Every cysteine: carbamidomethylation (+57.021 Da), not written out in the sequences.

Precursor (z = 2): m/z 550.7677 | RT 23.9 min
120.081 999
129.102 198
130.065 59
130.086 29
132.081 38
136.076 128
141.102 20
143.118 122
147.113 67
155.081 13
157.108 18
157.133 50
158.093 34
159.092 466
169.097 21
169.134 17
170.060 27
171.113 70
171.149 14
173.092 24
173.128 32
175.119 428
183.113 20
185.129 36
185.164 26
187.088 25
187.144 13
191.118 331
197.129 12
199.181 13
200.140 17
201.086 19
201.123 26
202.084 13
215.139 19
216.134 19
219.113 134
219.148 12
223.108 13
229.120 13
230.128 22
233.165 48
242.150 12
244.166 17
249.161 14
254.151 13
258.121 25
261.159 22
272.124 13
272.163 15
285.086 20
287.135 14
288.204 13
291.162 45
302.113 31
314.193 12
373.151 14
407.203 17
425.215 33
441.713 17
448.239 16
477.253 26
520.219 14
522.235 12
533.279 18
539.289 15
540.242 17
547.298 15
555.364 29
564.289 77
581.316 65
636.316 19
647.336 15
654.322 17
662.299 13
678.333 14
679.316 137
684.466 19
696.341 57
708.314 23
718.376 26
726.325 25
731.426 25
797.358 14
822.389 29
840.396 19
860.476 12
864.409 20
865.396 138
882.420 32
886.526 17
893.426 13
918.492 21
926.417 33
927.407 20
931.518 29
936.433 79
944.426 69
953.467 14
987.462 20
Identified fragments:
  175.12 y1
  581.32 y4
  291.16 y4++
  696.34 y5
  882.42 y6
  441.71 y6++
  953.47 y7
  219.11 b2
  520.22 b4
  926.42 b7
  157.11 y1-H2O
  158.09 y1-NH3
  314.19 y2-NH3
  477.25 y3-NH3
  564.29 y4-NH3
  678.33 y5-H2O
  679.32 y5-NH3
  864.41 y6-H2O
  865.40 y6-NH3
  936.43 y7-NH3
  191.12 a2
  302.11 internal WD
  373.15 internal AWD
  407.20 internal SYR
  522.24 internal DSYR
  120.08 Imm-F
  136.08 Imm-Y
  159.09 Imm-W
Candidate peptides:
1) FAWDSYRR [99%]
Modifications: none | Chemical formula: C51H69N15O13 | Monoisotopic mass: 1099.5199 Da | Matched intensity: 64% | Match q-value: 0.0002 | Order not shown by the fragments: S5-R7

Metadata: Proteins were digested with trypsin. Peptides were fragmented with HCD and the spectra were recorded on Q Exactive HF.